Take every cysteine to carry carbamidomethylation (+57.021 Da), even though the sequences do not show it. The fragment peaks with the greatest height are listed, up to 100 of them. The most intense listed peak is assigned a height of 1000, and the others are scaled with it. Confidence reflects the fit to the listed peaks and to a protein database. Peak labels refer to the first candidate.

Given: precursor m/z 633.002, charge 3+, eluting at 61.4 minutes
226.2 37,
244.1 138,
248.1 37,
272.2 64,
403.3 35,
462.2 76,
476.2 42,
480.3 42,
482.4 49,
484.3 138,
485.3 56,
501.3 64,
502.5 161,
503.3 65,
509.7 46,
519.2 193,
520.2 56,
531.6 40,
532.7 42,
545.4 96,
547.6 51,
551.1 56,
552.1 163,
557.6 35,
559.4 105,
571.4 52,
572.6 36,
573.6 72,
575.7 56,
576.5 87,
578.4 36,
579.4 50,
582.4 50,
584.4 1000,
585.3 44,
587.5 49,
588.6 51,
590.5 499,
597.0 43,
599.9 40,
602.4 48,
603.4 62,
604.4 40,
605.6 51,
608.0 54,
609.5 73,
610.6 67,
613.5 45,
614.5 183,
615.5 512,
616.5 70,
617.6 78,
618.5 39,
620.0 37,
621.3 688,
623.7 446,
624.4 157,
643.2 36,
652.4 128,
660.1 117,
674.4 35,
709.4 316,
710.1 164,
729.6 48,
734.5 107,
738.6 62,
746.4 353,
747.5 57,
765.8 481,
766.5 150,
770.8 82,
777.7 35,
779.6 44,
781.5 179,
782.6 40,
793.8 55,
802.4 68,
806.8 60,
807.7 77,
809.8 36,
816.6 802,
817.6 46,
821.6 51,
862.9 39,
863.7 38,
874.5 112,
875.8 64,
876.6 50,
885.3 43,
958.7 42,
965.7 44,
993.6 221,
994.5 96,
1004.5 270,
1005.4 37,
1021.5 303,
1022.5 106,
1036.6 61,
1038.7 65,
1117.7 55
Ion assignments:
621.3,y5
734.5,y6 +L
552.1,y9^2 +RPD
660.1,y11^2 +TD
709.4,y12^2 +V
765.8,y13^2 +I
816.6,y14^2 +T
590.5,y15^3 +H
480.3,b5
579.4,b6 +V
584.4,b16^3
652.4,a7
Likeliest peptide: GAHTIVTDRPDLAQQFK - 0.99
Modified residues: none | Cleavages seen: 9 of 16 | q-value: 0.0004 | From protein: Uncharacterized protein (NWMN_0984, A0A0H3KFR4) | Taxon: Staphylococcus aureus | Order not fixed by the main ion series: G1-A2, T7-D8, R9-D11, A13-F16

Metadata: Sample: Staphylococcus aureus subsp. aureus str. Newman. The protease used was trypsin. Ion dissociation was performed by CID. Low-resolution MS/MS; allow 0.5 m/z on fragment masses.